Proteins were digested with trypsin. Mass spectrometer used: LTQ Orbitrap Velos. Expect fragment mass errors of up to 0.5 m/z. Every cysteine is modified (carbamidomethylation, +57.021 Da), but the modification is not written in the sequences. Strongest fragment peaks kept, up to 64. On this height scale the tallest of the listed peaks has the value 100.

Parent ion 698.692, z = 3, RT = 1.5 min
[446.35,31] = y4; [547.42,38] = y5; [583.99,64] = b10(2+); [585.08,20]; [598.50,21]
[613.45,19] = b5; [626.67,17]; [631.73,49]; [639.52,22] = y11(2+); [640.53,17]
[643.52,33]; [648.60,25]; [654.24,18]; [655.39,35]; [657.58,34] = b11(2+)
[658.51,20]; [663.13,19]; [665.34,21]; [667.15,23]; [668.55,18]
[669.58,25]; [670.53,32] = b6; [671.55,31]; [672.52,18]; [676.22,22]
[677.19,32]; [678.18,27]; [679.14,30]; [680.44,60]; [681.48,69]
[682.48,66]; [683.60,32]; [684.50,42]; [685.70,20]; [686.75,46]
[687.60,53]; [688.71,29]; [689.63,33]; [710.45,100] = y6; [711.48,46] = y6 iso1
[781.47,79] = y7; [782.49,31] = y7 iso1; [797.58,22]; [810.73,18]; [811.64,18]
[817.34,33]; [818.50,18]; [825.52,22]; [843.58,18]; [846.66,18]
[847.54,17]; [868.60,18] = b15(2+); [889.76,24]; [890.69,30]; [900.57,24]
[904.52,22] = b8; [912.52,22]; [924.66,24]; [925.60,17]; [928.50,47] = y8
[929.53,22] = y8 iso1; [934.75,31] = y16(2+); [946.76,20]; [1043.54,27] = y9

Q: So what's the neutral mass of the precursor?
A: 2093.054 Da, calculated as (m/z − 1.00728) × 3.

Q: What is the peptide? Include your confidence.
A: LLKEEGFSFDFAYTSVLK (prob. 0.99)

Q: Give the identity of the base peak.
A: m/z 710.45 is identified as y6, representing the last 6 residues (YTSVLK), charge 1+.

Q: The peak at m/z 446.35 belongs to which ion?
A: m/z 446.35 represents y4, namely the last 4 residues (SVLK), charge 1+.

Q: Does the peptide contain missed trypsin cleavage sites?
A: No cut occurred after K3, so the count is 1.

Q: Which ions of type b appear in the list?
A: b5, b6, b8, b10, b11 and b15.